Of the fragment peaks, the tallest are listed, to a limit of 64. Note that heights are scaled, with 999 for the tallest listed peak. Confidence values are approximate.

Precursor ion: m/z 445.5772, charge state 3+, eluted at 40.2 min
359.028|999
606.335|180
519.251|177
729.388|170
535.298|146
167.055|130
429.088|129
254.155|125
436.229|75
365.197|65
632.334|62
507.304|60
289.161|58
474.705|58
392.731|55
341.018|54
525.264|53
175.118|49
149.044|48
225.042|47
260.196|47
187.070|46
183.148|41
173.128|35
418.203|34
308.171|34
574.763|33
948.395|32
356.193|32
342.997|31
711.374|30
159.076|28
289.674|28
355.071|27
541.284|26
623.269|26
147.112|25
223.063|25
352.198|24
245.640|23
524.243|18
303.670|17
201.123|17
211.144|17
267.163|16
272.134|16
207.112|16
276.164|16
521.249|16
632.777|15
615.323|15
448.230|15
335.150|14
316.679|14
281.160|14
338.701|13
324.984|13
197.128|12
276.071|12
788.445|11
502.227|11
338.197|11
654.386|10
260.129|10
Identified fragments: 175.118 -> y1, 289.161 -> y2, 418.203 -> y3, 519.251 -> y4, 260.129 -> y4 2+, 632.334 -> y5, 729.388 -> y6, 365.197 -> y6 2+, 308.171 -> b2, 436.229 -> b3, 535.298 -> b4, 606.335 -> b5, 303.670 -> b5 2+, 352.198 -> b6 2+, 272.134 -> y2-NH3, 502.227 -> y4-NH3, 711.374 -> y6-H2O, 356.193 -> y6-H2O 2+, 507.304 -> a4
Suggested sequence: [+57.0215]-LHQVAPLTENR, toss-up, 40%; else LH[+57.0215]QVAPLTENR, long shot, 30%
Same sequence; the site is what is uncertain.
Measured neutral mass: 1333.710 Da

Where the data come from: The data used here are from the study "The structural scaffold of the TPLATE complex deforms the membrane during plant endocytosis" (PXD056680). Species: Arabidopsis thaliana. Peptides were generated by digestion with trypsin.